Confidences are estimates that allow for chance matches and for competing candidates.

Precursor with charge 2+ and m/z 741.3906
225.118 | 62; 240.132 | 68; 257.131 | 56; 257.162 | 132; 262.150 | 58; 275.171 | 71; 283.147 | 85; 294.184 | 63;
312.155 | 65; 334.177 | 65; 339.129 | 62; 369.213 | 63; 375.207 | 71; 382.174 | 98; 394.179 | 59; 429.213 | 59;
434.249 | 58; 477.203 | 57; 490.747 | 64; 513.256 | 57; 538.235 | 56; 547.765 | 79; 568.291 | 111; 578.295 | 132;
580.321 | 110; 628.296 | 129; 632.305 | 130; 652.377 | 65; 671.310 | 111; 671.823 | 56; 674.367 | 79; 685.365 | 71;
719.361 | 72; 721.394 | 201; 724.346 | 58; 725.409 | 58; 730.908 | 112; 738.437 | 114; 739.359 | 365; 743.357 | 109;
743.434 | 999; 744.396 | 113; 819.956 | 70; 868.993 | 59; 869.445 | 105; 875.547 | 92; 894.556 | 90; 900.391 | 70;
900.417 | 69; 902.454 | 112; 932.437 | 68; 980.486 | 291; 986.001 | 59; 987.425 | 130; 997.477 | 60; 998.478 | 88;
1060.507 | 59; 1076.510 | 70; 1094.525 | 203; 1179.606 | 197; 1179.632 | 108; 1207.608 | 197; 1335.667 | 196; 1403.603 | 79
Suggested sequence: YFIRPTSDNIQK [0.70] or something unlisted [0.30]
What each peak is: 257.162 is y2-H2O; 275.171 is y2; 283.147 is a2; 490.747 is b8++; 547.765 is b9++; 580.321 is b4; 628.296 is PTSDNI internal; 902.454 is y8; 980.486 is b8; 1076.510 is b9-H2O; 1094.525 is b9; 1179.606 is a10; 1207.608 is b10; 1335.667 is b11

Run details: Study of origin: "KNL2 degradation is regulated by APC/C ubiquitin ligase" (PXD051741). Taxonomy: Arabidopsis thaliana. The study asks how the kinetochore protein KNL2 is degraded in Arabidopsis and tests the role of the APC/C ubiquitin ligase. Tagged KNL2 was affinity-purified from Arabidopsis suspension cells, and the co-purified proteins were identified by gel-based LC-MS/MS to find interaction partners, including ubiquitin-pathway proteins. Experimental condition: extract: IgG bead affinity purification, in-gel tryptic digest. The peptides result from digestion with trypsin. Acquisition was done on maXis.